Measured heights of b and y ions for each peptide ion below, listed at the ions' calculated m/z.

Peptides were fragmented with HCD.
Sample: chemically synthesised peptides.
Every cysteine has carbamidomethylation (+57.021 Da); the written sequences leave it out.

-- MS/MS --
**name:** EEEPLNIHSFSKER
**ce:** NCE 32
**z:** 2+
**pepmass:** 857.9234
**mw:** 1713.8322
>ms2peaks
- 175.119/170 <y1>
- 259.092/180 <b2>
- 304.162/50 <y2>
- 388.135/80 <b3>
- 432.257/40 <y3>
- 445.728/60 <y7(2+)>
- 485.188/10 <b4>
- 502.270/30 <y8(2+)>
- 519.289/110 <y4>
- 559.291/160 <y9(2+)>
- 598.272/20 <b5>
- 615.833/60 <y10(2+)>
- 664.359/1000 <y11(2+)>
- 666.357/130 <y5>
- 712.315/50 <b6>
- 728.881/80 <y12(2+)>
- 753.389/450 <y6>
- 793.402/60 <y13(2+)>
- 825.399/60 <b7>
- 890.448/820 <y7>
- 962.458/40 <b8>
- 1003.532/270 <y8>
- 1049.490/20 <b9>
- 1117.575/270 <y9>
- 1230.659/80 <y10>
- 1327.712/290 <y11>
- 1456.754/30 <y12>

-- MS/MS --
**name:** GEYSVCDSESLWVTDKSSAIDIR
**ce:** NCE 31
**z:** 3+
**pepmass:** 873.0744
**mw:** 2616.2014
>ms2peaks
- 175.119/237 <y1>
- 187.071/220 <b2>
- 288.203/1000 <y2>
- 350.135/136 <b3>
- 403.230/102 <y3>
- 437.167/85 <b4>
- 553.296/34 <y10(2+)>
- 587.351/34 <y5>
- 602.830/51 <y11(2+)>
- 674.383/85 <y6>
- 695.870/102 <y12(2+)>
- 752.412/34 <y13(2+)>
- 761.415/220 <y7>
- 795.928/102 <y14(2+)>
- 889.510/186 <y8>
- 903.965/136 <y16(2+)>
- 961.479/186 <y17(2+)>
- 1004.537/136 <y9>
- 1041.494/339 <y18(2+)>
- 1091.028/51 <y19(2+)>
- 1105.585/441 <y10>
- 1134.544/68 <y20(2+)>
- 1204.653/254 <y11>
- 1390.733/169 <y12>
- 1503.817/34 <y13>
- 1590.849/34 <y14>

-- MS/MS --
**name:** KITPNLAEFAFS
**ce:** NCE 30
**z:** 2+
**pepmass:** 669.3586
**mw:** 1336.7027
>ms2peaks
- 106.050/80 <y1>
- 242.186/40 <b2>
- 253.118/940 <y2>
- 324.155/30 <y3>
- 334.211/40 <b6(2+)>
- 343.234/240 <b3>
- 369.729/130 <b7(2+)>
- 434.250/210 <b8(2+)>
- 471.224/30 <y4>
- 507.785/170 <b9(2+)>
- 543.303/140 <b10(2+)>
- 554.330/50 <b5>
- 667.414/160 <b6>
- 738.451/160 <b7>
- 867.493/720 <b8>
- 995.483/40 <y9>
- 1014.562/390 <b9>
- 1085.599/1000 <b10>
- 1232.667/20 <b11>

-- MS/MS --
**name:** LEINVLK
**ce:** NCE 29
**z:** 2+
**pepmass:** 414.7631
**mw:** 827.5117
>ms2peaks
- 147.113/120 <y1>
- 243.134/390 <b2>
- 260.197/220 <y2>
- 356.218/10 <b3>
- 359.265/110 <y3>
- 470.261/20 <b4>
- 473.308/210 <y4>
- 569.329/40 <b5>
- 586.392/1000 <y5>
- 715.435/680 <y6>

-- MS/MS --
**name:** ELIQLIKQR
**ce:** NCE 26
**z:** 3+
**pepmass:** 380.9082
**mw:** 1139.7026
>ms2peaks
- 175.119/63 <y1>
- 216.140/79 <y3(2+)>
- 272.682/143 <y4(2+)>
- 303.178/175 <y2>
- 329.224/381 <y5(2+)>
- 393.253/778 <y6(2+)>
- 431.272/444 <y3>
- 449.795/1000 <y7(2+)>
- 506.337/63 <y8(2+)>
- 544.357/381 <y4>
- 657.441/413 <y5>
- 785.499/79 <y6>

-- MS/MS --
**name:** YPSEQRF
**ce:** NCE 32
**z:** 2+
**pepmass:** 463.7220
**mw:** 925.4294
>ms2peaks
- 166.086/50 <y1>
- 261.123/70 <b2>
- 322.187/20 <y2>
- 382.190/710 <y6(2+)>
- 450.246/210 <y3>
- 579.289/200 <y4>
- 666.321/1000 <y5>
- 763.373/490 <y6>

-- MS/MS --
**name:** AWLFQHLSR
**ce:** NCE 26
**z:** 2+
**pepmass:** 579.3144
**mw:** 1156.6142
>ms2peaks
- 175.119/90 <y1>
- 258.124/1000 <b2>
- 262.151/160 <y2>
- 371.208/270 <b3>
- 375.235/120 <y3>
- 394.214/150 <y6(2+)>
- 450.756/670 <y7(2+)>
- 512.294/320 <y4>
- 518.276/20 <b4>
- 543.796/280 <y8(2+)>
- 640.353/410 <y5>
- 783.394/80 <b6>
- 787.421/960 <y6>
- 896.478/90 <b7>
- 900.505/860 <y7>
- 983.510/30 <b8>

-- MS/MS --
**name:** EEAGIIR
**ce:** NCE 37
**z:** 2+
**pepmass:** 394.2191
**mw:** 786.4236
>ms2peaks
- 175.119/800 <y1>
- 259.092/60 <b2>
- 288.203/730 <y2>
- 401.287/220 <y3>
- 458.309/1000 <y4>
- 529.346/850 <y5>
- 658.388/60 <y6>